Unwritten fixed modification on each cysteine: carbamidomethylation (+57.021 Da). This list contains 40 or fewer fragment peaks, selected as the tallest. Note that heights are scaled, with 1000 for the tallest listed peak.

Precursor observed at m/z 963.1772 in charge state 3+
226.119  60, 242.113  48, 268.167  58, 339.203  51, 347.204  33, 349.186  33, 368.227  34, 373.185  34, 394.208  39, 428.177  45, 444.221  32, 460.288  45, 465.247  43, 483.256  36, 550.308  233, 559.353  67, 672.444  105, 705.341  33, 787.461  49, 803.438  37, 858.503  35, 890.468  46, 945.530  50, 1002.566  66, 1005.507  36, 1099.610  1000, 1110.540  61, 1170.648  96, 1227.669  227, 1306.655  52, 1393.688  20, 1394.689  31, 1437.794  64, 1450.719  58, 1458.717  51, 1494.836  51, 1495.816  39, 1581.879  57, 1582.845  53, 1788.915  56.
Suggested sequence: YGKPQFANFGPVSGPLGAPGSADIVLTAR, secure, 99%
Intensity explained: 86% | Bonds covered: 16 of 28 | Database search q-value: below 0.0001 | Protein: Methyltransferase (CCNA_02340, A0A0H3CA74) | Position in protein: 124-152 | Taxon: Caulobacter vibrioides
Ions assigned:
- 226.119: int(PQ)
- 242.113: int(SGP)
- 268.167: int(GPL)
- 339.203: int(PLGA)
- 347.204: y3
- 349.186: b3
- 373.185: int(PQF)
- 428.177: int(PGSAD)
- 444.221: int(PQFA)
- 460.288: y4
- 550.308: y11(2+)
- 559.353: y5
- 672.444: y6
- 787.461: y7
- 858.503: y8
- 945.530: y9
- 1002.566: y10
- 1099.610: y11
- 1110.540: b10
- 1170.648: y12
- 1227.669: y13
- 1306.655: b12
- 1393.688: b13
- 1394.689: b13 iso1
- 1437.794: y15
- 1450.719: b14
- 1494.836: y16
- 1581.879: y17
- 1788.915: b18

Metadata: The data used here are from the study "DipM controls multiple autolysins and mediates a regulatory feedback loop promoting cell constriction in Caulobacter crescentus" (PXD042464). The material is from Caulobacter vibrioides. The sample: strain: NA1000 derivative; material: cells; extract: anti-FLAG co-immunoprecipitation after formaldehyde crosslinking. Proteins were cut into peptides with trypsin. The fragmentation method was HCD, and the measurements were made on Q Exactive Plus.